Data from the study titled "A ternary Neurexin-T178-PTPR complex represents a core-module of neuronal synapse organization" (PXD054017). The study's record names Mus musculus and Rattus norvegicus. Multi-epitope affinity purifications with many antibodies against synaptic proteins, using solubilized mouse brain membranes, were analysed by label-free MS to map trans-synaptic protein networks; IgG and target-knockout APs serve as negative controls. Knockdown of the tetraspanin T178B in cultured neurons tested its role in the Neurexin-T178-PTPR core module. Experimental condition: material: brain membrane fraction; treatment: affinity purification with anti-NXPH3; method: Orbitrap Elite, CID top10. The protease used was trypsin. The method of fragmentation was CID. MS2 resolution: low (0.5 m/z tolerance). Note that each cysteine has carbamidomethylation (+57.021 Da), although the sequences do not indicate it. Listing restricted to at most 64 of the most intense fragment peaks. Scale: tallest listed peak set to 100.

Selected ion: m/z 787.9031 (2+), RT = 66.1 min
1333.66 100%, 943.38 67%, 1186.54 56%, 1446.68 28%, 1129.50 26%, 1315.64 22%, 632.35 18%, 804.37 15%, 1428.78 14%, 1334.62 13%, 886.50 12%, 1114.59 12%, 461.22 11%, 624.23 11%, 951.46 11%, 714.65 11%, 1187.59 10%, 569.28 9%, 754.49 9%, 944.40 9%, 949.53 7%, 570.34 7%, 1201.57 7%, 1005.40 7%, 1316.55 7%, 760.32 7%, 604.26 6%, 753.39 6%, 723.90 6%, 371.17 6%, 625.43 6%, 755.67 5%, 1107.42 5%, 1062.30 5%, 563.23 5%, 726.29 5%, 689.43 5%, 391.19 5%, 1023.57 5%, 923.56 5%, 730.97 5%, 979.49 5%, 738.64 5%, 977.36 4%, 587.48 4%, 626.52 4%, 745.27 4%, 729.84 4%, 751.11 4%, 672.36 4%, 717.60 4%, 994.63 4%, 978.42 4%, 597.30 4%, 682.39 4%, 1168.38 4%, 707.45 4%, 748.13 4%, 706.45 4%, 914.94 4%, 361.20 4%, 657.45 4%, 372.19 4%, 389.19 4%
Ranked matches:
1. KIFGWGDFYSNIK	99%
Matched intensity: 72%
Order taken from the database: none
Ions assigned: a3 (361.20) | b3-H2O (371.17) | b3 (389.19) | y4 (461.22) | a5 (604.26) | y5 (624.23) | y5 isotope (625.43) | b5 (632.35) | b6-NH3 (672.36) | b6 (689.43) | y12++ (723.90) | y6-H2O (753.39) | b7 (804.37) | y7 (886.50) | a8 (923.56) | y8 (943.38) | y8 isotope (944.40) | b8 (951.46) | b9 (1114.59) | y9 (1129.50) | y10 (1186.54) | y10 isotope (1187.59) | b10 (1201.57) | b11 (1315.64) | y11 (1333.66) | y11 isotope (1334.62) | b12 (1428.78) | y12 (1446.68)